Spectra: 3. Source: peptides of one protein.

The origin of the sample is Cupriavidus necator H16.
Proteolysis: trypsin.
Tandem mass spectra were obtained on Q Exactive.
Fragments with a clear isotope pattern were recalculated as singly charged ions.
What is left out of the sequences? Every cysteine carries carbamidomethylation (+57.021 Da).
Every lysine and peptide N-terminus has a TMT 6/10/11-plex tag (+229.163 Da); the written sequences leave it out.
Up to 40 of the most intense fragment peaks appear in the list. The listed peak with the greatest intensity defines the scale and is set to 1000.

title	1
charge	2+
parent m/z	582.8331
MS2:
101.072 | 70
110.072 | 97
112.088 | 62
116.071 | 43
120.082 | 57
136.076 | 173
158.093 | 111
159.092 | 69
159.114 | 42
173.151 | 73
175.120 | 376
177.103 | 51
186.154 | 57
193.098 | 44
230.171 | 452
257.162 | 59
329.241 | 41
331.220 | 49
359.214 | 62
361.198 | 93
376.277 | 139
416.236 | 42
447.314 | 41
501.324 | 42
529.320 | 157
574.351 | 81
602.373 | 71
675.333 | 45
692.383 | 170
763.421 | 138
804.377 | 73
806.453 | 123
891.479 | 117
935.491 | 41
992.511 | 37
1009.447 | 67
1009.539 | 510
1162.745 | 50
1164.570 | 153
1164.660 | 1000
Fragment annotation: 175.120 = y1 +R, 806.453 = y7, 359.214 = b1 +E, 416.236 = b2 +G, 529.320 = b3 +L, 692.383 = b4 +Y, 763.421 = b5 +A, 891.479 = b6 +Q, 158.093 = y1-NH3, 257.162 = y2-NH3, 331.220 = a1, 501.324 = a3, 1164.660 = precursor, 101.072 = Q immonium, 112.088 = R-NH3 immonium, 136.076 = Y immonium, 230.171 = cleaved tag
Proposed sequence: EGLYAQVR [0.99]

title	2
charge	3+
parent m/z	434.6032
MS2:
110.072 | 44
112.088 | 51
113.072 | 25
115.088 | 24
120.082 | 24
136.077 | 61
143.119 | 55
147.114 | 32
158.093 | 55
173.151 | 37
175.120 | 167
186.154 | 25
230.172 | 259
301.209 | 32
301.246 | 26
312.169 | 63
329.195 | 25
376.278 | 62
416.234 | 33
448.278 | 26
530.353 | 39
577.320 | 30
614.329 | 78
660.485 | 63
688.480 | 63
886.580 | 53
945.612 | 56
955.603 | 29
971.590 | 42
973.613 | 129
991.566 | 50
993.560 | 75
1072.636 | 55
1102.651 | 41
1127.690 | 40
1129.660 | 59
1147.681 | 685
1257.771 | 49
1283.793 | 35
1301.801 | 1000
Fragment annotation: 175.120 = y1 +R, 329.195 = y3 +PG, 614.329 = y6 +PTS, 971.590 = y7 +K, 688.480 = b2 +TK, 886.580 = b4 +PT, 973.613 = b5 +S, 1127.690 = b7 +PG, 158.093 = y1-NH3, 312.169 = y3-NH3, 955.603 = b5-H2O, 660.485 = a2, 945.612 = a5, 1301.801 = precursor, 112.088 = R-NH3 immonium, 230.172 = cleaved tag
Proposed sequence: TKPTSPGR [0.99]

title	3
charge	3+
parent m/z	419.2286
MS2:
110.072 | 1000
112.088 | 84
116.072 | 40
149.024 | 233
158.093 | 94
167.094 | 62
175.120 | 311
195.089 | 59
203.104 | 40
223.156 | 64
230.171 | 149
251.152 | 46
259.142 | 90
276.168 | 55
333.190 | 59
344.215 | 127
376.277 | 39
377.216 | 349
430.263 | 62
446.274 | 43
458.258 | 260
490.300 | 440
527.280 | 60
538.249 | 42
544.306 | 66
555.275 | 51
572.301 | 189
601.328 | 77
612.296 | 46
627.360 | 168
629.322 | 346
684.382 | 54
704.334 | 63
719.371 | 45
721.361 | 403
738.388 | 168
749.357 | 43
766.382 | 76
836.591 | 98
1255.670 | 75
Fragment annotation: 175.120 = y1 +R, 276.168 = y2 +T, 377.216 = y3 +T, 490.300 = y4 +I, 627.360 = y5 +H, 684.382 = y6 +G, 344.215 = b1 +N, 458.258 = b2 +N, 572.301 = b3 +N, 629.322 = b4 +G, 766.382 = b5 +H, 158.093 = y1-NH3, 259.142 = y2-NH3, 555.275 = b3-NH3, 612.296 = b4-NH3, 749.357 = b5-NH3, 430.263 = a2, 544.306 = a3, 601.328 = a4, 738.388 = a5, 1255.670 = precursor, 167.094 = GH-CO internal, 195.089 = GH internal, 203.104 = TT internal, 223.156 = HI-CO internal, 251.152 = HI internal, 110.072 = H immonium, 112.088 = R-NH3 immonium, 230.171 = cleaved tag
Proposed sequence: NNNGHITTR [0.99]

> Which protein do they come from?
Large ribosomal subunit protein uL2 (rplB, Q0K622).

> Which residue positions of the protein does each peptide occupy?
TKPTSPGR (6-13), NNNGHITTR (44-52), EGLYAQVR (169-176).

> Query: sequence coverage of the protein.
The peptides include 25 of the 276 residues of the protein (9%).